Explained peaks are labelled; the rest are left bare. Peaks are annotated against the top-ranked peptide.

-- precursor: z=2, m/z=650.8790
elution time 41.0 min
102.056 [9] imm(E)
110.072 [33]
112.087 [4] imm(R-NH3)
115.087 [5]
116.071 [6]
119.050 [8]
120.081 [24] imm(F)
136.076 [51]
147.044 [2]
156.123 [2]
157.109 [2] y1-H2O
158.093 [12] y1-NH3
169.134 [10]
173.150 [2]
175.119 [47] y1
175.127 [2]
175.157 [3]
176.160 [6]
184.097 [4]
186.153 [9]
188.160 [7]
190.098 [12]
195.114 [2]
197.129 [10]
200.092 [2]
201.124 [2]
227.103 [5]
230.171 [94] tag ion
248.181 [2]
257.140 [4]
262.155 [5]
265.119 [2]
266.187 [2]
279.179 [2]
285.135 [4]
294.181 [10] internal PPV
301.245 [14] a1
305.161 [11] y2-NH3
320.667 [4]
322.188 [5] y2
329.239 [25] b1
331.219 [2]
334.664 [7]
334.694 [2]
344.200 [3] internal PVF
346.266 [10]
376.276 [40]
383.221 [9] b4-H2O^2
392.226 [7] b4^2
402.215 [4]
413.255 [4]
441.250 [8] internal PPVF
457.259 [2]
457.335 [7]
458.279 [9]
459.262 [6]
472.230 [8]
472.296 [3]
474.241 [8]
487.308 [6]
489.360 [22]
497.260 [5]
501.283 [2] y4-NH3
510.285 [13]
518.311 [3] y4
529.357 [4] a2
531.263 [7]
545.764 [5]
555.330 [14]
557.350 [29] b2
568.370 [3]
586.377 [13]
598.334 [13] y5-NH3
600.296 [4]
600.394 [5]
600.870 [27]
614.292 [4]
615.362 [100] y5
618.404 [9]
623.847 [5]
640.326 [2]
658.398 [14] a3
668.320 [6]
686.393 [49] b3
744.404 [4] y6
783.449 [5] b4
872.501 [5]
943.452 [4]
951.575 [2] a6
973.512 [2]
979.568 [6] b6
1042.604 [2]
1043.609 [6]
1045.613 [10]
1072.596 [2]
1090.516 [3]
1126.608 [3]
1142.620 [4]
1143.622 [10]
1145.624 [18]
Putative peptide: [TMT6plex]-VK[Succinyl]EPPVFR, probability 90%
Modified residues: a TMT 6/10/11-plex tag on the N-terminus and succinylation on K2; Calculated mass: 1299.7390 Da; Bond coverage: 6 of 7; Observed mass: 1299.743 Da

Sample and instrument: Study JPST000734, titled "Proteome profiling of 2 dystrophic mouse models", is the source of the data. Sample from Mus musculus. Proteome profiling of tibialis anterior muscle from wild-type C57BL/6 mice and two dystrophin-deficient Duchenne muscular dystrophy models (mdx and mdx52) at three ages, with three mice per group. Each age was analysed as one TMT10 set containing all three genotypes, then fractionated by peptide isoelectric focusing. The sample: strain: C57BL/6 background; material: tibialis anterior muscle; health: mixed: healthy and Duchenne muscular dystrophy models; time: 80 weeks of age; multiplexed genotypes: wild type, mdx, mdx52 (3 mice each); fraction: IEF fraction 53. Proteins were proteolysed with trypsin. Fragment spectra were generated by HCD and measured on Q Exactive.